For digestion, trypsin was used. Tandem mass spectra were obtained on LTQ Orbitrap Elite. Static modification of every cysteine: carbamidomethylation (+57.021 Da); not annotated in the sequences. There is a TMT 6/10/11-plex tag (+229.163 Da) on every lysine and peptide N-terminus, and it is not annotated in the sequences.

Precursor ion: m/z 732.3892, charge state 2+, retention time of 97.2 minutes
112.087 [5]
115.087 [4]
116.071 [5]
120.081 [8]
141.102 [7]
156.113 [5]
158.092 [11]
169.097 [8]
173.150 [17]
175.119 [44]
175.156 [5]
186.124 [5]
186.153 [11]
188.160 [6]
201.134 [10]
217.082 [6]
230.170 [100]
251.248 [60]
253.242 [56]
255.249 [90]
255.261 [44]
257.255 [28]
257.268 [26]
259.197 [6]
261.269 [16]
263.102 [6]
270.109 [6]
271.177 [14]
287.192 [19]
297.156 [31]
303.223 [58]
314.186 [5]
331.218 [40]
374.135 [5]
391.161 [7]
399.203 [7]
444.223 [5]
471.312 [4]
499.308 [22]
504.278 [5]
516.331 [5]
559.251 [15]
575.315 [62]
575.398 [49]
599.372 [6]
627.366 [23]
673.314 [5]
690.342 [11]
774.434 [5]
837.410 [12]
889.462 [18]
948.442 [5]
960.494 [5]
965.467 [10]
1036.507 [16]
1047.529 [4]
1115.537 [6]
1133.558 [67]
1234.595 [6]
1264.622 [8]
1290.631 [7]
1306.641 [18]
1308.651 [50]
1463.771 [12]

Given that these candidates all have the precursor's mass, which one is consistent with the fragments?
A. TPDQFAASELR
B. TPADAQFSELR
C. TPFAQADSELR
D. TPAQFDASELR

D - TPAQFDASELR. Count of matched b and y ions: 9 for A, 9 for B, 9 for C and 15 for D.

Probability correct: 99%
Peak labels: {"112.09": "imm R-17", "120.08": "imm F", "158.09": "y1-17", "175.12": "y1", "230.17": "tag ion", "271.18": "y2-17", "297.16": "PAQ internal", "303.22": "a1", "331.22": "b1", "391.16": "QFD internal", "444.22": "PAQF internal", "471.31": "a3", "499.31": "b3", "504.28": "y4", "559.25": "PAQFD internal", "575.32": "y5", "599.37": "a4", "627.37": "b4", "673.31": "y6-17", "690.34": "y6", "774.43": "b5", "837.41": "y7", "889.46": "b6", "948.44": "y8-17", "960.49": "b7", "965.47": "y8", "1036.51": "y9", "1047.53": "b8", "1133.56": "y10", "1463.77": "precursor"}